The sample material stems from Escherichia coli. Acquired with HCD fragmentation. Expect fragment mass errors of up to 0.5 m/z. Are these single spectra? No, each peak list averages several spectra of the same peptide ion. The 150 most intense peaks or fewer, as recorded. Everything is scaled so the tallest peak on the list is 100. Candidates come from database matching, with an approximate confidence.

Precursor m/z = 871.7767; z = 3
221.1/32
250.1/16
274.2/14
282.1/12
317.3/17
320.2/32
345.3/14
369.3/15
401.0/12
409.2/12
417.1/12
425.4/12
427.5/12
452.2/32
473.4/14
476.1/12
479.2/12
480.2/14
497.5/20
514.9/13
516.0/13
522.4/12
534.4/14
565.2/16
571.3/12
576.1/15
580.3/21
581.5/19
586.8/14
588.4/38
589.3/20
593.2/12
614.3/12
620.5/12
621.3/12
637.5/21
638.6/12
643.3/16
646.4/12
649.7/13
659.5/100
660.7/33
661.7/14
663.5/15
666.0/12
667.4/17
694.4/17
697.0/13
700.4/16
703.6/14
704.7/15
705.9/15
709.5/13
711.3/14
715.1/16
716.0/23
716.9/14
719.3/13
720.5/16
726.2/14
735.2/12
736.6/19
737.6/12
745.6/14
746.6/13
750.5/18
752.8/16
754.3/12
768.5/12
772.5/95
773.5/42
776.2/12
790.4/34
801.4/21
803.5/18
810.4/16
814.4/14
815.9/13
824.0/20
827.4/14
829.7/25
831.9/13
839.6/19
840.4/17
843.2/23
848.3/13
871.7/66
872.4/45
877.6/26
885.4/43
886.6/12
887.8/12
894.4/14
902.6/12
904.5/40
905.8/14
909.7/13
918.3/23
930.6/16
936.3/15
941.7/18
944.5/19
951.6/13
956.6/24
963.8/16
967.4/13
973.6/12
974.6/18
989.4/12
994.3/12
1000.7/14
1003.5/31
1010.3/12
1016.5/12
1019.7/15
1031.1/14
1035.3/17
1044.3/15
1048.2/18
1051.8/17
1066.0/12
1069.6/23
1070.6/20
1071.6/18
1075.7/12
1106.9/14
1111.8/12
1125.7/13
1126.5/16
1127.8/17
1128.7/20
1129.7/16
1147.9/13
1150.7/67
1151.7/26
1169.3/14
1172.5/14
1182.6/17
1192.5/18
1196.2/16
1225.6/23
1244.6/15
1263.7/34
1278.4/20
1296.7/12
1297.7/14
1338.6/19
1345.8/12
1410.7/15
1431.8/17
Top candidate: GYVLEN(deam)GHVVLSDTGDALLANEAVR
Probability correct: 99%
Chemical formula: C113H181N31O40; Monoisotopic mass: 2612.3082 Da; Protein match: High-affinity branched-chain amino acid transport ATP-binding protein LivF (livF, P22731); Residues: 207-231; Protein's organism: Escherichia coli
Ion assignments: b2 221.1, y2 274.2, b3 320.2, y3 345.3, y5-17 571.3, y5 588.4, y5 isotope 589.3, y6 659.5, y6 isotope 660.7, y7 772.5, y7 isotope 773.5, y8 885.4, y8 isotope 886.6, y9 956.6, b10 1069.6, y10 1071.6, y11 1128.7, y11 isotope 1129.7, y22^2+ 1147.9, y14 1431.8